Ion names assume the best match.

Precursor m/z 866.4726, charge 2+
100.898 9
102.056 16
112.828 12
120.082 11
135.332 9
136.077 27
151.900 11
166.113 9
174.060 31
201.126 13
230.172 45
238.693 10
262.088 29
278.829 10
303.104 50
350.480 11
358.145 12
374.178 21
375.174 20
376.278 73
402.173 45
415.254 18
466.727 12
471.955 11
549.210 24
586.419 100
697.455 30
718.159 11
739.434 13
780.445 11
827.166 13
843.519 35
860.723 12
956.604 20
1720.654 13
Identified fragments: 376.278 is y1+ +K[TMT6plex] | 586.419 is y3+ +PI | 843.519 is y5+ +EQ | 956.604 is y6+ +I | 174.060 is b1+ +[Acetyl]-M | 303.104 is b2+ +E | 402.173 is b3+ +V | 549.210 is b4+ +M[Oxidation] | 697.455 is y4-NH3+ | 374.178 is a3+ | 262.088 is int(M[Oxidation]N) | 375.174 is int(M[Oxidation]NL) | 102.056 is imm. E | 230.172 is cleaved tag
Sequence: [Acetyl]-MEVM[Oxidation]NLIEQPIK[TMT6plex]
Probability: 99%
Could also be: -
Mods: acetylation on the N-terminus, oxidation on M4 and a TMT 6/10/11-plex tag on K12
Chemical formula: C73[13C]4H131N16[15N]O23S2
Theoretical neutral mass: 1730.9150 Da
Precursor mass error: +9.0 ppm
Backbone bonds with an ion: 8 of 11
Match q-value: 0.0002
Residues whose order the peaks leave open: N5-L6, E8-Q9, P10-I11

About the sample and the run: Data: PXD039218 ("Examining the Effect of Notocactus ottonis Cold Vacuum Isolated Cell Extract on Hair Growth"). Experimental condition: organism: Mus musculus; material: skin; treatment: vehicle (propylene glycol, ethanol, water); time: 1 week; fraction: 4. The protein sample was treated with trypsin for digestion. Precursors were fragmented using HCD; instrument: Q Exactive.